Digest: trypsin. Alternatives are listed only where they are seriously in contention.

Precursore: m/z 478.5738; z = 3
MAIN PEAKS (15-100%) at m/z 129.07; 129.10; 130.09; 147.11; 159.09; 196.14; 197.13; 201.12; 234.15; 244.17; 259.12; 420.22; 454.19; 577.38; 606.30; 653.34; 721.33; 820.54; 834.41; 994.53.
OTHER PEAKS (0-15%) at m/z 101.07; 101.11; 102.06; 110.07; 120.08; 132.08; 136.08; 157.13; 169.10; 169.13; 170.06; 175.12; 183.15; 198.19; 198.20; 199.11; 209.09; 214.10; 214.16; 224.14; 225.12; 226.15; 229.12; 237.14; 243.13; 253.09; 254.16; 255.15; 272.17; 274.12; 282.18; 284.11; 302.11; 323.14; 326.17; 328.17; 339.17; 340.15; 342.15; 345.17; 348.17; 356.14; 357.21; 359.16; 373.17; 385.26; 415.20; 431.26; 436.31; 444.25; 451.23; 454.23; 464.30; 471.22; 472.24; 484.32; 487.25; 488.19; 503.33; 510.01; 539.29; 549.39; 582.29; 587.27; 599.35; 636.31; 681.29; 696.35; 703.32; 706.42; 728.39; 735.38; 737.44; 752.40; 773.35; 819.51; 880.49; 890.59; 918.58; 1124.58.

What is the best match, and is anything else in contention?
{"QIDDKIDWWSK": 0.99}

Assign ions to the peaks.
[(147.11, "y1"), (234.15, "y2"), (420.22, "y3"), (606.30, "y4"), (721.33, "y5"), (834.41, "y6"), (129.10, "y1-H2O"), (130.09, "y1-NH3"), (703.32, "y5-H2O"), (224.14, "b2-H2O"), (225.12, "b2-NH3"), (339.17, "b3-H2O"), (340.15, "b3-NH3"), (454.19, "b4-H2O"), (582.29, "b5-H2O"), (696.35, "b6-NH3"), (101.07, "a1"), (214.16, "a2"), (357.21, "DKI internal"), (359.16, "DDK internal"), (415.20, "IDW internal"), (472.24, "IDDK internal"), (488.19, "DWW internal"), (101.11, "Imm-K"), (159.09, "Imm-W")]

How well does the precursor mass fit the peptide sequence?
The expected m/z is 478.5735, making the error +0.6 ppm.

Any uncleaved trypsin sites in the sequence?
1 in total, after K5.

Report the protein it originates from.
Fer-1-related (A0A5K4EP01), residues 1469 to 1479 (not unique: other genes encoding it, 4).